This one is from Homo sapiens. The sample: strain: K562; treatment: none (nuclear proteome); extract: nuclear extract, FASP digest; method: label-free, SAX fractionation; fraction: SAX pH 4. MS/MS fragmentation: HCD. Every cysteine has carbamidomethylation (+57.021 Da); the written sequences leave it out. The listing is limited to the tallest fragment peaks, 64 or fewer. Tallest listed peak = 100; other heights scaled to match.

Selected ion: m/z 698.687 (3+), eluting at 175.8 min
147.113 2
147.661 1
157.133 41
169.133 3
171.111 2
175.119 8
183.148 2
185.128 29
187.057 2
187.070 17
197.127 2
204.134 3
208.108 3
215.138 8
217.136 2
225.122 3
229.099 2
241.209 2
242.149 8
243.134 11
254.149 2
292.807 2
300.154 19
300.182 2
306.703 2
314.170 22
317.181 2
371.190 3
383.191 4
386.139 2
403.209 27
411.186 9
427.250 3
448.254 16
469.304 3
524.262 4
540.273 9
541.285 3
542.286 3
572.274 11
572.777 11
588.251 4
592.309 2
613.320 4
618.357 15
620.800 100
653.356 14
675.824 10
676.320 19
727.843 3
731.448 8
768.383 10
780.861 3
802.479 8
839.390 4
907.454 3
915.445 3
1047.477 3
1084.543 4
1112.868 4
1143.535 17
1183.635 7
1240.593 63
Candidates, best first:
1. AIELGELQPPMFDLHPMR - almost certain
Modified residues: none | Monoisotopic mass: 2093.0438 Da | Explained intensity: 78% | Bond coverage: 12 of 17 | Protein: Mitogen-activated protein kinase kinase kinase kinase 5 (MAP4K5, Q9Y4K4) | Protein positions: 208-225 | Precursor neutral mass: 2093.039 Da | Order not shown by the fragments: A1-I2, G5-E6, L7-Q8, P10-M11, P16-M17
Peak annotations: 157.133 a2+ | 171.111 int LG | 175.119 y1+ | 185.128 b2+ | 187.070 int GE | 215.138 int IE-CO | 225.122 int IE-H2O | 229.099 int PM | 242.149 int LQ | 243.134 int IE | 300.154 int ELG | 314.170 b3+ | 371.190 int ELQ | 403.209 y3+ | 427.250 b4+ | 540.273 y4+ | 572.274 y9++ | 572.777 y9++ 13C | 588.251 int PPMFD | 613.320 b6+ | 620.800 y10++ | 653.356 y5+ | 675.824 y11-H2O++ | 676.320 y11-NH3++ | 768.383 y6+ | 915.445 y7+ | 1143.535 y9+ | 1240.593 y10+